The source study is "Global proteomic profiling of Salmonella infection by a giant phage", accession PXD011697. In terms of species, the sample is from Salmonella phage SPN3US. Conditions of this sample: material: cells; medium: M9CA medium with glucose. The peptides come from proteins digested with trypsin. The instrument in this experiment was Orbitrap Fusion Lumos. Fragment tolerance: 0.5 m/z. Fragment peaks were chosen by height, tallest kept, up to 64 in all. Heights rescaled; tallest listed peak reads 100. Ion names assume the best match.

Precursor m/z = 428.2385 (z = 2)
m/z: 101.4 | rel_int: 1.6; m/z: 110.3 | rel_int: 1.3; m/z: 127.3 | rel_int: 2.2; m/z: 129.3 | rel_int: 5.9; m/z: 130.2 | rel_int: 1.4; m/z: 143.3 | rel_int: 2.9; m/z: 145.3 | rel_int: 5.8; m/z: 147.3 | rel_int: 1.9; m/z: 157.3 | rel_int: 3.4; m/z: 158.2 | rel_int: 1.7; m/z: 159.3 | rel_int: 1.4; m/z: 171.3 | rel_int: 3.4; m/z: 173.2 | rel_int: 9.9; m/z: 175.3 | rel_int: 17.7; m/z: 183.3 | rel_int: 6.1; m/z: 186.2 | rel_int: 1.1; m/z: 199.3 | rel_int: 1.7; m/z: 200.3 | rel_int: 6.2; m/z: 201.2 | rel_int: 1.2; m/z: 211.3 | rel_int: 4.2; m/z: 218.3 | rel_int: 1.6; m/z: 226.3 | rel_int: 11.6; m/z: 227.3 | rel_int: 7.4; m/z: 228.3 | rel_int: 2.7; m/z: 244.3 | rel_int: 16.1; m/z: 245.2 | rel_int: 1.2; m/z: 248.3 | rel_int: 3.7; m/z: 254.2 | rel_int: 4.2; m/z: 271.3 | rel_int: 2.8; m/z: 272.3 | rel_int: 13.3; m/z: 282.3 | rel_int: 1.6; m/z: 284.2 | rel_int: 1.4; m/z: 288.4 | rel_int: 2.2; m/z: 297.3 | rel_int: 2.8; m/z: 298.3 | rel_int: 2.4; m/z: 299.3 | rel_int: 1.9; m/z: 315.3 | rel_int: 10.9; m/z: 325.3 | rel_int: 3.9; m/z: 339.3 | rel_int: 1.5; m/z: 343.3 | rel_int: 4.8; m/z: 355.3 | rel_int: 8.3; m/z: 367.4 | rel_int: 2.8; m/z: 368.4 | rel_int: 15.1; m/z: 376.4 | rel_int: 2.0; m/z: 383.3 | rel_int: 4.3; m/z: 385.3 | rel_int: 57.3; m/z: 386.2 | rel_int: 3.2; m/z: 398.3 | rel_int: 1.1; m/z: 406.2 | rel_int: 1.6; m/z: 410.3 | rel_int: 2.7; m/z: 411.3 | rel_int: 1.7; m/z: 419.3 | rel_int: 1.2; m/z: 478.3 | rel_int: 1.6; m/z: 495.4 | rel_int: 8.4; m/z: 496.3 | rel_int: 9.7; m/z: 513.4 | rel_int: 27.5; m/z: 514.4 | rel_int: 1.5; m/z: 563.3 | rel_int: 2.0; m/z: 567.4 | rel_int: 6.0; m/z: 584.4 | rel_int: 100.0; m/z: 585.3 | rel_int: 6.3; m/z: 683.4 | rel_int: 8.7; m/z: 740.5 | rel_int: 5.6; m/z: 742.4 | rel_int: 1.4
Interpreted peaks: 175.3 y(1) +R, 584.4 y(5), 343.3 y(6)^2+ +T, 171.3 b(1) +[Acetyl]-K, 157.3 y(1)-18, 383.3 y(3)-17, 143.3 a(1), 244.3 a(2), 272.3 y(2) or b(2), 585.3 y(5) isotope
ID: [Acetyl]-KTPSQPR - tentative, 55%; or K[Acetyl]TPSQPR - doubtful, 15%
The site of the modification is ambiguous.